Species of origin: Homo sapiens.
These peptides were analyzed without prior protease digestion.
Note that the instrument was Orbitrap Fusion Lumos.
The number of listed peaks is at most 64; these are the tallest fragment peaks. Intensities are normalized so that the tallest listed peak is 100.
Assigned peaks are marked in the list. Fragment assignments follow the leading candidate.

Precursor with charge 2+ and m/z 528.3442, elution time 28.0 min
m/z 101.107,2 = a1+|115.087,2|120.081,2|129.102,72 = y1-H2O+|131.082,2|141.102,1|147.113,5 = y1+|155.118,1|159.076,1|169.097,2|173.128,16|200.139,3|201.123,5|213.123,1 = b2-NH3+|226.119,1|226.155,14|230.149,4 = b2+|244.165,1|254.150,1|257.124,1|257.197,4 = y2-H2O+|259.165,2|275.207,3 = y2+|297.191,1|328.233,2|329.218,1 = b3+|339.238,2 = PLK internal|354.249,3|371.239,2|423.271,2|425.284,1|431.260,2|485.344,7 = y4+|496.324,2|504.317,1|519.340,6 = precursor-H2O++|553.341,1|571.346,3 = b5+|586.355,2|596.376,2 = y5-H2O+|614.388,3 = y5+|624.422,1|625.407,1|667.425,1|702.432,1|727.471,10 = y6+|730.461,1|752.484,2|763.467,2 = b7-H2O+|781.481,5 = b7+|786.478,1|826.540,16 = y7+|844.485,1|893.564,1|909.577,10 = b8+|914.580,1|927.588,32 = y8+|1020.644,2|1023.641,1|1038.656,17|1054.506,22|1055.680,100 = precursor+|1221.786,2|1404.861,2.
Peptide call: KTVIEPLKK
Conf.: 0.99
Modified residues: none
Elemental formula: C49H90N12O13
Monoisotopic mass: 1054.6750 Da
Error: -1.1 ppm
Bonds covered: 7 of 8
Precursor neutral mass: 1054.674 Da
Order taken from the database: P6-L7